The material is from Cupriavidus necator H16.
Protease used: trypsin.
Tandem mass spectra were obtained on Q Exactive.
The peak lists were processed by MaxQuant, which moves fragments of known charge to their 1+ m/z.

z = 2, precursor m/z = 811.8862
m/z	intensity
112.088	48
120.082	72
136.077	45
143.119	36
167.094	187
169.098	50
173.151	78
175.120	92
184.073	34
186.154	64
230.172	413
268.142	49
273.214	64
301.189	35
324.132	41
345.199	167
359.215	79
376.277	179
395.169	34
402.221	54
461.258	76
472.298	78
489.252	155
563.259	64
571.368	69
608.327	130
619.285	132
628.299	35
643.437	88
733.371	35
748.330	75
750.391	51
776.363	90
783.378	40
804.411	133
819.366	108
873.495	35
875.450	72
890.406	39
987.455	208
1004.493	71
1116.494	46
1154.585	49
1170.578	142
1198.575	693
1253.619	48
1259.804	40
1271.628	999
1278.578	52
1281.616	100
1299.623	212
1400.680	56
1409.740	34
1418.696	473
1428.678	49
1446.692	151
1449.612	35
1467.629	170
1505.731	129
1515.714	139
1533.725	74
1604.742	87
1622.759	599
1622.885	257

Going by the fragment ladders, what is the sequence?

Neutral mass 1621.758 Da (precursor m/z 811.8862, 2+).

y series, reading in from the C-terminus, initial value water plus a proton (19.018):
y(n) 619.285: +600.267 = a stretch of undetermined residues
y(n) 748.330: +129.045 = E
y(n) 819.366: +71.036 = A
y(n) 890.406: +71.040 = A
y(n) 987.455: +97.049 = P
y(n) 1278.578: +291.123 = a gap that fits Q + Y (order open)
Mass difference, last y ion to MH+: 344.19 = D with the terminal +229.16

b ions, from the N-terminus, starting at a proton (1.007):
b1 345.199: +344.192 = D with the terminal +229.16
b2 402.221: +57.022 = G
b3 489.252: +87.031 = S
b5 733.371: +244.119 = a gap that fits F + P, or L/I + M (order open)
b6 804.411: +71.040 = A
b7 875.450: +71.039 = A
b8 1004.493: +129.043 = E
b9 1198.575: +194.082 = H(+57.02)
b10 1299.623: +101.048 = T
b11 1446.692: +147.069 = F
b12 1533.725: +87.033 = S
Gap from the last b ion to MH+ - H2O: 71.03 = A

Across the two ladders, b 489.252 to the complement of y 987.455: 147.07 = F

The matched peptide is (tmt)-DGSFPAAEH(cam)TFSA, calculated mass 1621.758 Da.

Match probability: 90%
What each peak is:
y5: 619.29
y6: 748.33
y7: 819.37
y8: 890.41
y9: 987.46
y12: 1278.58
b1: 345.20
b2: 402.22
b3: 489.25
b5: 733.37
b6: 804.41
b7: 875.45
b8: 1004.49
b9: 1198.58
b10: 1299.62
b11: 1446.69
b12: 1533.73
b10-H2O: 1281.62
b11-H2O: 1428.68
b12-H2O: 1515.71
a3: 461.26
a9: 1170.58
a10: 1271.63
a11: 1418.70
a12: 1505.73
int AEH(cam): 395.17
int PAAEH(cam): 563.26
immonium F: 120.08
cleaved tag: 230.17